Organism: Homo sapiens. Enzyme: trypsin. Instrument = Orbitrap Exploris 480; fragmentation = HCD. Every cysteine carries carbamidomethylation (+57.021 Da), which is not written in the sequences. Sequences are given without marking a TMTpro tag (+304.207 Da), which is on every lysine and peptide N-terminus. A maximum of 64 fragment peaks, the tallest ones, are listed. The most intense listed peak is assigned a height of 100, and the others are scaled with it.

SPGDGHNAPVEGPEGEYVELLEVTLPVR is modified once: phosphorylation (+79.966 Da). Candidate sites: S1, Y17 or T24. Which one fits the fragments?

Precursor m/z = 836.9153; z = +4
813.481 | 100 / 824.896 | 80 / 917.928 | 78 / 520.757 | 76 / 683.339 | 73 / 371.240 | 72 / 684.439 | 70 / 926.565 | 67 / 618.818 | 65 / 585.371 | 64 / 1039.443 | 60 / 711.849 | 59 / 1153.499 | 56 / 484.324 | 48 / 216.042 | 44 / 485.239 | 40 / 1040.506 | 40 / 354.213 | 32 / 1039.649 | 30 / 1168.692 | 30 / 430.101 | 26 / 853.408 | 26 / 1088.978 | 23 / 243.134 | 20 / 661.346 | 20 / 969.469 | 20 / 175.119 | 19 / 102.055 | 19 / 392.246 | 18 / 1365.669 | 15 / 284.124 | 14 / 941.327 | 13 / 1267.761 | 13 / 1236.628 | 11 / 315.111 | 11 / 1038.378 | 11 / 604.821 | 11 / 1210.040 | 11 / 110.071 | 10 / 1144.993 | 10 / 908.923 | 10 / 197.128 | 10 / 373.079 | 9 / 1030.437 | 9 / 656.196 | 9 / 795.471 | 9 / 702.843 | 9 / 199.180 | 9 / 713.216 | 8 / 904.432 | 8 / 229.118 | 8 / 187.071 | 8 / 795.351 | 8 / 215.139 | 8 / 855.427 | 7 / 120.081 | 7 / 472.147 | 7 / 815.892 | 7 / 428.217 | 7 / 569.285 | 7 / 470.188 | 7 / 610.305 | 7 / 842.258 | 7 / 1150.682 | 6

Putting the modification on Y17 matches y6 at 684.439, y7 at 813.481 and y8 at 926.565; putting it on T24 does not. Fits Y17, not S1: b8++ at 520.757, b14++ at 824.896 and b16++ at 917.928. The site turns out to be Y17: SPGDGHNAPVEGPEGEY[Phospho]VELLEVTLPVR.

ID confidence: 99%
Fragment ions: y7 (813.481), b14++ (824.896), b16++ (917.928), b8++ (520.757), b11++ (683.339), y3 (371.240), y6 (684.439), y8 (926.565), b10++ (618.818), y5 (585.371), b17++ (1039.443), b12++ (711.849), b19++ (1153.499), y4 (484.324), immonium Y(ph) (216.042), b7++ (485.239), b8 (1040.506), y3-NH3 (354.213), y9 (1039.649), y10 (1168.692), int. GEY[Phospho] (430.101), b15++ (853.408), b18++ (1088.978), int. EL (243.134), b4 (661.346), b7 (969.469), y1 (175.119), immonium E (102.055), b1 (392.246), b11 (1365.669), int. EGP (284.124), y11 (1267.761), b10 (1236.628), b20++ (1210.040), immonium H (110.071), b19-NH3++ (1144.993), b16-H2O++ (908.923), int. PV (197.128), int. EY[Phospho] (373.079), b17-H2O++ (1030.437), int. PEGEY[Phospho] (656.196), y7-H2O (795.471), b12-H2O++ (702.843), int. VE (229.118), int. EG (187.071), int. TL (215.139), b6 (855.427), int. EY[Phospho]V (472.147), b14-H2O++ (815.892), b6++ (428.217), b9++ (569.285), b10-NH3++ (610.305), y10-H2O (1150.682)